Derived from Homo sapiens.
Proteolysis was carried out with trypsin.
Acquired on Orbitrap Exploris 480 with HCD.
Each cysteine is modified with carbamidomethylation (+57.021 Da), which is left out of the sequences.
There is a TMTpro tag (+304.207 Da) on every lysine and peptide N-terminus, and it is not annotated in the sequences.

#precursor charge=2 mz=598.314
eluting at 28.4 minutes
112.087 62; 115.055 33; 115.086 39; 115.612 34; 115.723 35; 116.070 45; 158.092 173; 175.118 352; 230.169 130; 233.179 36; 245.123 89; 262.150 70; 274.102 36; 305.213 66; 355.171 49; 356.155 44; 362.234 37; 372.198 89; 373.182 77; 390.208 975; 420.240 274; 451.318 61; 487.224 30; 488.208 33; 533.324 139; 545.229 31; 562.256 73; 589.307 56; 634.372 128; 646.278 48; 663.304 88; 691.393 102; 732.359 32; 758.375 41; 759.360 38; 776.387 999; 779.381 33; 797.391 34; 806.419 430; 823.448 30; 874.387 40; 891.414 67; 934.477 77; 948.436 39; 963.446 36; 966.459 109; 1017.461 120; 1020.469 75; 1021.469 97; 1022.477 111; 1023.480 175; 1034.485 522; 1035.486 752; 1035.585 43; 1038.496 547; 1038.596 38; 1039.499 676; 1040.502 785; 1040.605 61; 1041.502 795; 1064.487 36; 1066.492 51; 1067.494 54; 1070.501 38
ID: DLTGDQSR, 99%
Mods: only the fixed ones | Chemical formula: C42[13C]7H83N13[15N]2O19 | Matched intensity: 44% | Species: Homo sapiens | Stretches of unproven order: none
Fragment ions:
175.12: y1 +R
262.15: y2 +S
390.21: y3 +Q
562.26: y5 +GD
663.30: y6 +T
776.39: y7 +L
420.24: b1 +D
533.32: b2 +L
634.37: b3 +T
691.39: b4 +G
806.42: b5 +D
934.48: b6 +Q
158.09: y1-NH3
245.12: y2-NH3
372.20: y3-H2O
373.18: y3-NH3
487.22: y4-H2O
488.21: y4-NH3
545.23: y5-NH3
646.28: y6-NH3
758.38: y7-H2O
759.36: y7-NH3
589.31: p-H2O++
274.10: TGD internal
112.09: imm(R-NH3)
305.21: intact tag